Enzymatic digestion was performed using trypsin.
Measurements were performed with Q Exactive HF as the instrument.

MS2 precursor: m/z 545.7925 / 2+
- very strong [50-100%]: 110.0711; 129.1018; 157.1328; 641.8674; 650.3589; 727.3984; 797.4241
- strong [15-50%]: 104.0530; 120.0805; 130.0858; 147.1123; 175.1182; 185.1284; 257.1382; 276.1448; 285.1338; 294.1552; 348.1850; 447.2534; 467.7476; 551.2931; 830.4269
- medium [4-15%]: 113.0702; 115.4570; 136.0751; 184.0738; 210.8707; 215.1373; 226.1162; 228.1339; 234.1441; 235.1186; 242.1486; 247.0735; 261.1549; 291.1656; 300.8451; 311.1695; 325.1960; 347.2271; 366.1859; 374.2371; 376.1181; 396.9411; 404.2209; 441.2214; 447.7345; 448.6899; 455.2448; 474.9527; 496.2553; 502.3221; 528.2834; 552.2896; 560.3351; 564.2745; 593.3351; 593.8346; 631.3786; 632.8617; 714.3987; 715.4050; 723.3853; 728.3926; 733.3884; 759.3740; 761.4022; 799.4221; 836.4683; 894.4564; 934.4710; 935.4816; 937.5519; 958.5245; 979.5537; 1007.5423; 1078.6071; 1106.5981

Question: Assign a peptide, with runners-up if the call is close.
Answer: GVHFVFATGR
Confidence: near certain, 99%
Lower-ranked matches: none

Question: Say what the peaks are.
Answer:
imm H: 110.07
y7+: 797.42
y6+: 650.36
a2+: 129.10
b3+: 294.16
y5+: 551.29
b3-H2O+: 276.14
y8++: 467.75
imm F: 120.08
y1+: 175.12
y4+: 404.22
b4+: 441.22
y8+ iso1: 935.48
y8+: 934.47
Probably co-isolated: ALGNPARPMVAIVGGSK (3+), giving y1+ 147.11, b2+ 185.13, y2+ 234.14, b3+ 242.15, y3+ 291.17, y4+ 348.19, y5+ 447.25, y6+ 560.34, y7+ 631.38, b10+ 1007.54